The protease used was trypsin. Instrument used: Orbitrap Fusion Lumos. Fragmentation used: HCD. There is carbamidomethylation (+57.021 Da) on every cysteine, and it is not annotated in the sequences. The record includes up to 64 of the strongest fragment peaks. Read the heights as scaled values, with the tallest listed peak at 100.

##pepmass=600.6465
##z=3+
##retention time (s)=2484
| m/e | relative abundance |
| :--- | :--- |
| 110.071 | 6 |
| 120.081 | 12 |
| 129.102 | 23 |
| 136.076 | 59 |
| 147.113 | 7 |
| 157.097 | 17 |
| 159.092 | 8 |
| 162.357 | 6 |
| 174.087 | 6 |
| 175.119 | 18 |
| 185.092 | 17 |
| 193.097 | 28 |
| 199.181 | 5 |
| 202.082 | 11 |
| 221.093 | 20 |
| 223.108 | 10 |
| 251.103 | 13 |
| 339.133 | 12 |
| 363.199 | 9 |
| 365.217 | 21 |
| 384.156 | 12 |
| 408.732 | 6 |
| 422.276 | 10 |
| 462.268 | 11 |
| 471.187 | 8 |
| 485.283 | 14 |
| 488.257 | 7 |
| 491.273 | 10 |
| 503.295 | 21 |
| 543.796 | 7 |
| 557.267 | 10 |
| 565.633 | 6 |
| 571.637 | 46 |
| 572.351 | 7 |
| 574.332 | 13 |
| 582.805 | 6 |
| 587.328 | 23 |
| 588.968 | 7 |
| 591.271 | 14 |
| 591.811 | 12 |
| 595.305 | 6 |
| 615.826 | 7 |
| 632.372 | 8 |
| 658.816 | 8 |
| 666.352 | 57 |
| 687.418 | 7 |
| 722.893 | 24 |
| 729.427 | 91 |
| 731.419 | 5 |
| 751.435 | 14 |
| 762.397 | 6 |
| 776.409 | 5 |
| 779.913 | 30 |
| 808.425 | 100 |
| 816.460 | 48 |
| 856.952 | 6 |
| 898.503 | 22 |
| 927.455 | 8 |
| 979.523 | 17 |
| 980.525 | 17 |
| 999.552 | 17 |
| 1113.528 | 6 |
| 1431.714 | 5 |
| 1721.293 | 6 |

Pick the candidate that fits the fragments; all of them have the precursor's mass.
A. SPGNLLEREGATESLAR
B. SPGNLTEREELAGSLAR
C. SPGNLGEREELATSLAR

It's B: SPGNLTEREELAGSLAR.

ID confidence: 0.99
Labelled peaks: a2 = 157.097; y1 = 175.119; b2 = 185.092; b4-NH3 = 339.133; y8²⁺ = 408.732; y5-H2O = 485.283; y5 = 503.295; b10²⁺ = 557.267; y16³⁺ = 571.637; y6 = 574.332; y11²⁺ = 615.826; y12²⁺ = 666.352; y7 = 687.418; y13²⁺ = 722.893; y14²⁺ = 779.913; y15²⁺ = 808.425; y8 = 816.460; y16²⁺ = 856.952; b10 = 1113.528